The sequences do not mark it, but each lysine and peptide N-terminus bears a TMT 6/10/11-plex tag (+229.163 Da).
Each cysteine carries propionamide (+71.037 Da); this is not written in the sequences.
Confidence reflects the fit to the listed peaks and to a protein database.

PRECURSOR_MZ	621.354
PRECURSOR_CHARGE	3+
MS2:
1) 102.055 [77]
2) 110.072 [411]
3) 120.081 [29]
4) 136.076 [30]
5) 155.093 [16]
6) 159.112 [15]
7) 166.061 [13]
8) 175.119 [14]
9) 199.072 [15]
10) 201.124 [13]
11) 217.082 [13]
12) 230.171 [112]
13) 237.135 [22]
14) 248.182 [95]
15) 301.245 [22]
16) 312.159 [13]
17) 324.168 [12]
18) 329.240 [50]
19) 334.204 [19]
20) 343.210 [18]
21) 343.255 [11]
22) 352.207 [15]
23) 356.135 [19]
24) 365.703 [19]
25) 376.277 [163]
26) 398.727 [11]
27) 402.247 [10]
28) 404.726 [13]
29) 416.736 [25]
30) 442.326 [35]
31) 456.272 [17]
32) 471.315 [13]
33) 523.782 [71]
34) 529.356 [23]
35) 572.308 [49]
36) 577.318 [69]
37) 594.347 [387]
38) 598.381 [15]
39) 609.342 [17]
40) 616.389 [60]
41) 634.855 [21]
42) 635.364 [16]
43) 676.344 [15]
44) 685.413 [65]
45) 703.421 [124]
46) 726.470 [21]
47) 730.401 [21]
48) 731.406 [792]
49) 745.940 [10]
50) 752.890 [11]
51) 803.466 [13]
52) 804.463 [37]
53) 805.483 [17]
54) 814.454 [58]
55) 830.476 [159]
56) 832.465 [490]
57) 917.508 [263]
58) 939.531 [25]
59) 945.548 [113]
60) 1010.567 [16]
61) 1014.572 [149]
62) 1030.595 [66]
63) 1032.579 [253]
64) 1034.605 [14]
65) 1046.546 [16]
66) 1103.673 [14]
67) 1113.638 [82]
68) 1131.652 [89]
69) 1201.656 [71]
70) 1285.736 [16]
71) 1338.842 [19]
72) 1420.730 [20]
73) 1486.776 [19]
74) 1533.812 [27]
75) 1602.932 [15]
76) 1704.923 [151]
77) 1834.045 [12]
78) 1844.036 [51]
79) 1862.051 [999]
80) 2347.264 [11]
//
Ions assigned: y(1) = 376.277, y(2) = 594.347, y(3) = 731.406, y(4) = 830.476, y(5) = 917.508, y(6) = 1030.595, y(10) = 1420.730, y(11) = 1533.812, b(1) = 329.240, b(2) = 442.326, b(3) = 529.356, b(4) = 616.389, b(5) = 703.421, b(6) = 832.465, b(7) = 945.548, b(8) = 1032.579, b(9) = 1131.652, b(10)^2+ = 634.855, b(11) = 1486.776, y(2)-17 = 577.318, b(4)-18 = 598.381, b(5)-18 = 685.413, b(6)-18 = 814.454, b(8)-18 = 1014.572, b(9)-18 = 1113.638, a(1) = 301.245, precursor = 1862.051, SE-18 internal = 199.072, LS internal = 201.124, SE internal = 217.082, VH internal = 237.135, SVH internal = 324.168, HW[Dioxidation] internal = 356.135, E immonium = 102.055, H immonium = 110.072, cleaved tag = 230.171
Likeliest peptide: VLSSSEISVHW[Dioxidation]K, fairly confident
PTMs: dioxidation on W11; Molecular formula: C78[13C]8H138N18[15N]2O25; Monoisotopic mass: 1861.0351 Da; Intensity explained: 82%; Cleavages seen: 11 of 11; Order taken from the database: none

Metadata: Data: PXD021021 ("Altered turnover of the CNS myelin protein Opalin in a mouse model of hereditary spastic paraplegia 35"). The biological source of the sample is Mus musculus. Myelin purified from brain by sucrose gradient; acetone precipitation, DTT reduction, acrylamide alkylation, trypsin digestion, TMTsixplex labelling, OFFGEL fractionation (12 fractions), StageTip desalting; Easy-nLC C18 60 min gradient, Orbitrap Velos HCD top10. Sample conditions: material: brain myelin; mixed conditions: wild type and FA2H knockout at 6, 13 and 17 months. Protease: trypsin. Which instrument? LTQ Orbitrap Velos. Fragments with a clear isotope pattern were recalculated as singly charged ions.